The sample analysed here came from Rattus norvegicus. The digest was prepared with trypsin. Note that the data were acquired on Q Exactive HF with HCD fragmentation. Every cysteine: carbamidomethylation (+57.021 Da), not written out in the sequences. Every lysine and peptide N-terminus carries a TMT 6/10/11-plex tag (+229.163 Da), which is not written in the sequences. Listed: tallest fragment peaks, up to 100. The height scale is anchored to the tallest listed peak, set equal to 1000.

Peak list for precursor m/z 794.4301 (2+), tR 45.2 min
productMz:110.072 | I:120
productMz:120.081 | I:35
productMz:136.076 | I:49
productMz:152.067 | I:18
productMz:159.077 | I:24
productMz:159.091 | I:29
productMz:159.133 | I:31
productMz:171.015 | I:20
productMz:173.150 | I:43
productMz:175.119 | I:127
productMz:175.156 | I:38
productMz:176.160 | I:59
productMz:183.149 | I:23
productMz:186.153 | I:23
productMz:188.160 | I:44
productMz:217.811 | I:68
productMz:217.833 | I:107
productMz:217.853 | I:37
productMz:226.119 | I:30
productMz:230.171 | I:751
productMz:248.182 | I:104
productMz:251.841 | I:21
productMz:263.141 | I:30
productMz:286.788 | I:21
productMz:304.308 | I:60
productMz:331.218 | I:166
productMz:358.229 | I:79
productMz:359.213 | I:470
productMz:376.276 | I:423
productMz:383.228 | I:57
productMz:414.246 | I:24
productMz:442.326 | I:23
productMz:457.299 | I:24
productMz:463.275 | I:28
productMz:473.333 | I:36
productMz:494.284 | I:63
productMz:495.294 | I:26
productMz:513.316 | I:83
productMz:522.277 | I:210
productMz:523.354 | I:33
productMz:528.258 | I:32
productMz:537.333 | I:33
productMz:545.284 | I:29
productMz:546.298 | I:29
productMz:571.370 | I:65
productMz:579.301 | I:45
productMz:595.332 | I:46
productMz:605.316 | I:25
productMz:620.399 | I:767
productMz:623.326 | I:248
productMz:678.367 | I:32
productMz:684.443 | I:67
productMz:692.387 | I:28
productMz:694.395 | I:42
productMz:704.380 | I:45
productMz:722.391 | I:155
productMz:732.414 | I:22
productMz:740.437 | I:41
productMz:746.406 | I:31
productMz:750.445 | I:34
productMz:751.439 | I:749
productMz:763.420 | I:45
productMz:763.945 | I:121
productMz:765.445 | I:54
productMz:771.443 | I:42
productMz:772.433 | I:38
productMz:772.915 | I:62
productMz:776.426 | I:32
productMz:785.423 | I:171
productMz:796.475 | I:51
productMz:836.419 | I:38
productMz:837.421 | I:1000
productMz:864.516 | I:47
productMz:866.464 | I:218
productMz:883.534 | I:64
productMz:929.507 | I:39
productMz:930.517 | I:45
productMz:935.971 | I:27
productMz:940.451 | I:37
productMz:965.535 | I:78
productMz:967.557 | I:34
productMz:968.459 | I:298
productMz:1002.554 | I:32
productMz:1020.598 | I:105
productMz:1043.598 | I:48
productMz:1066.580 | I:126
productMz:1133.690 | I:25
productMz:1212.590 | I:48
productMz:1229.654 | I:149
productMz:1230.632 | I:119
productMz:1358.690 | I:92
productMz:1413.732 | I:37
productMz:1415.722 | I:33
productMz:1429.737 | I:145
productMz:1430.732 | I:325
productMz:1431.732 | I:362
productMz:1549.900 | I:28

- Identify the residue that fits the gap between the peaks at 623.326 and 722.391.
  Gap 99.065: valine (V), residue mass 99.068.

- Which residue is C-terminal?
  K (lysine).

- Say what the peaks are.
  376.276 [y1 +K], 620.399 [y3 +PF], 751.439 [y4 +M], 866.464 [y5 +D], 965.535 [y6 +V], 1066.580 [y7 +T], 1229.654 [y8 +Y], 359.213 [b1 +E], 522.277 [b2 +Y], 623.326 [b3 +T], 722.391 [b4 +V], 837.421 [b5 +D], 968.459 [b6 +M], 1212.590 [b8 +PF], 605.316 [b3-18], 704.380 [b4-18], 331.218 [a1], 494.284 [a2], 595.332 [a3], 694.395 [a4], 785.423 [p-18^2+], 120.081 [imm(F)], 136.076 [imm(Y)], 230.171 [tag ion]

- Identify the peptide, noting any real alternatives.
  EYTVDMPFK [99%]